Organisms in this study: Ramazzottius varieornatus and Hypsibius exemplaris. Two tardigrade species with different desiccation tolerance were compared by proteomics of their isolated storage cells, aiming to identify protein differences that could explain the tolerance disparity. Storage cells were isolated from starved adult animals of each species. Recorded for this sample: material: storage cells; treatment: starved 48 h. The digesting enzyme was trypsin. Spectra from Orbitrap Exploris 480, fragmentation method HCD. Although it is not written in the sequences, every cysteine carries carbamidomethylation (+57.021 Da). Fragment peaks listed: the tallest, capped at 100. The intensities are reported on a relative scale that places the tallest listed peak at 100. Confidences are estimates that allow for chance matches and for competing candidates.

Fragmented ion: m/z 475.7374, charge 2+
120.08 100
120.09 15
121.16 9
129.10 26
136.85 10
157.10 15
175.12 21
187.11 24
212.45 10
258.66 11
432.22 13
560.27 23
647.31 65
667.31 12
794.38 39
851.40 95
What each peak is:
175.12 → y1
432.22 → y3
560.27 → y4
794.38 → y6
851.40 → y7
157.10 → b2
647.31 → b6
129.10 → a2
120.08 → Imm-F
Peptide call: VGFSQQER, secure
PTMs: none
Bonds covered: 6 of 7
Source protein: NADH-cytochrome b5 reductase (RvY_03918-1, A0A1D1UZ15)
Residues: 312-319
Organism: Ramazzottius varieornatus
Measured neutral mass: 949.460 Da